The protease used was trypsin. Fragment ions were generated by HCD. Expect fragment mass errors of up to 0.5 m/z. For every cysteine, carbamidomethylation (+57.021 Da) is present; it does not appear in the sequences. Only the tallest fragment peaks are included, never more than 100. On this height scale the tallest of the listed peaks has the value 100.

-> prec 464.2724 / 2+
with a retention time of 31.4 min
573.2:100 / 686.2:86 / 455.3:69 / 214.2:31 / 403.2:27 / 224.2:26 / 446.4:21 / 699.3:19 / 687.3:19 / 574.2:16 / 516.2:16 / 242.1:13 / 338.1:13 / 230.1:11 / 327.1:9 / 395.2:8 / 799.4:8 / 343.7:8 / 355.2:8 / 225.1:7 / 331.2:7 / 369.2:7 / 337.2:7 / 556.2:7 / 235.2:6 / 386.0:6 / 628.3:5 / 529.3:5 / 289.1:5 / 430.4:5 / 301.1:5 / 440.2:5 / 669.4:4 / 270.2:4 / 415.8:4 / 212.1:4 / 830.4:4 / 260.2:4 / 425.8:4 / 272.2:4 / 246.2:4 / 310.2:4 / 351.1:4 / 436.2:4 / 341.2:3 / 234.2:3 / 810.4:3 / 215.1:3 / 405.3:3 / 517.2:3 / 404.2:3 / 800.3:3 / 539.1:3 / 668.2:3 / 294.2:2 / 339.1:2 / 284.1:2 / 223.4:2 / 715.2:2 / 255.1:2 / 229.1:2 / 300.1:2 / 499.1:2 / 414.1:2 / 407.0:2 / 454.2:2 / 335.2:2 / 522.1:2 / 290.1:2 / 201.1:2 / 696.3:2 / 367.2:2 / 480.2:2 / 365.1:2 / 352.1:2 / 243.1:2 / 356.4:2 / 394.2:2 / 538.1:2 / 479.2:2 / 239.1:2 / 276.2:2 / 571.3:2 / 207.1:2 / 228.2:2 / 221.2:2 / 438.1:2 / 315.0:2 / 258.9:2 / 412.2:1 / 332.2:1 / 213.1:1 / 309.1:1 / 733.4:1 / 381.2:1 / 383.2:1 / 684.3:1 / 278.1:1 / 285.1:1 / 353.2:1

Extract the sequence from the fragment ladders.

For precursor m/z 464.2724 and charge 2+: neutral mass 926.530 Da.

Starting from water plus a proton (19.018), the y series reads from the C-terminus:
y2 289.1: +270.1 = a gap consistent with N + R
y3 403.2: +114.1 = N
y4 516.2: +113.0 = L/I
y5 573.2: +57.0 = G
y6 686.2: +113.0 = L/I
y7 799.4: +113.2 = L/I
Remainder from the last y ion to MH+: 128.1 = K/Q

b series | from N-terminus | start H+ (1.007):
b2 242.1: +241.1 = a gap consistent with K/Q + L/I
b3 355.2: +113.1 = L/I

Combined: (K/Q)LLGLN(270.1 Da). These steps give only the mass of each gap. L = Leu or Ile.

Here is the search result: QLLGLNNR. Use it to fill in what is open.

270.1 = NR (calculated 270.144)
Whole peptide: calculated 926.530 Da, measured 926.530.

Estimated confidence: 99%
Peak identities: a_2 at 214.2, b_2-18 at 224.2, b_2 at 242.1, y_2 at 289.1, a_3 at 327.1, b_3-18 at 337.2, b_3-17 at 338.1, b_3 at 355.2, b_3+i at 356.4, b_4-17 at 395.2, y_3 at 403.2, y_3+i at 404.2, p-18(2+) at 455.3, y_4 at 516.2, y_4+i at 517.2, y_5-17 at 556.2, y_5 at 573.2, y_5+i at 574.2, y_6 at 686.2, y_6+i at 687.3, y_7 at 799.4, y_7+i at 800.3